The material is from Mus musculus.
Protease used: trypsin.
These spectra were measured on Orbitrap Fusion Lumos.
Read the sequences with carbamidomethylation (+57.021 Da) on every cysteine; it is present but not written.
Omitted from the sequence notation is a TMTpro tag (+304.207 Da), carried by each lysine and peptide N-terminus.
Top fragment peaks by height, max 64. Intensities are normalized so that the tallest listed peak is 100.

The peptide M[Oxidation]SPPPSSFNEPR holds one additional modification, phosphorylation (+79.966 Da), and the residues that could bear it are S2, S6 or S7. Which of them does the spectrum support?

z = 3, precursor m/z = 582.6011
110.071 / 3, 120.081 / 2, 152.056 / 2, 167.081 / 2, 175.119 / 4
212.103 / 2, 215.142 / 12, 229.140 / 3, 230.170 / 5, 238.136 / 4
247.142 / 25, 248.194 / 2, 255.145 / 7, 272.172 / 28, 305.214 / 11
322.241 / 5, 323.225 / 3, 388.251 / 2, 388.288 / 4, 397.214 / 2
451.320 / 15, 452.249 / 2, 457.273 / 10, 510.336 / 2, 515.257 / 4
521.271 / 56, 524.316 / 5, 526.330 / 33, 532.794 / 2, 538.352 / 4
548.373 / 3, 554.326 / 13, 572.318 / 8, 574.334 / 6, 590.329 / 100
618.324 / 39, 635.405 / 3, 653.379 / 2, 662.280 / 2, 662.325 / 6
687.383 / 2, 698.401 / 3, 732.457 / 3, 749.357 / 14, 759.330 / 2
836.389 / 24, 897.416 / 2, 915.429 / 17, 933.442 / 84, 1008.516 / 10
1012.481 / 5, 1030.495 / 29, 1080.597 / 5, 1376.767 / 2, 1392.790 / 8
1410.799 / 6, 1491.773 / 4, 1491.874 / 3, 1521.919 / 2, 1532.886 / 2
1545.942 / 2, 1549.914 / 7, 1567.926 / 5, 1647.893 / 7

Evidence: y7 at 836.389, y8 at 933.442 and y9 at 1030.495. Fits S2. Does not fit S6. Fits S2, not S7: y7 at 836.389, y8 at 933.442 and y9 at 1030.495. Result: site S2, M[Oxidation]S[Phospho]PPPSSFNEPR.

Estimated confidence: very high
Annotated peaks:
175.119,y1
272.172,y2
515.257,y4
662.325,y5
749.357,y6
836.389,y7
933.442,y8
1030.495,y9
452.249,b1
255.145,y2-NH3
915.429,y8-H2O
1012.481,y9-H2O
521.271,b2-H3PO4
618.324,b3-H3PO4
662.280,internal PSSFNE
120.081,imm. F
305.214,intact tag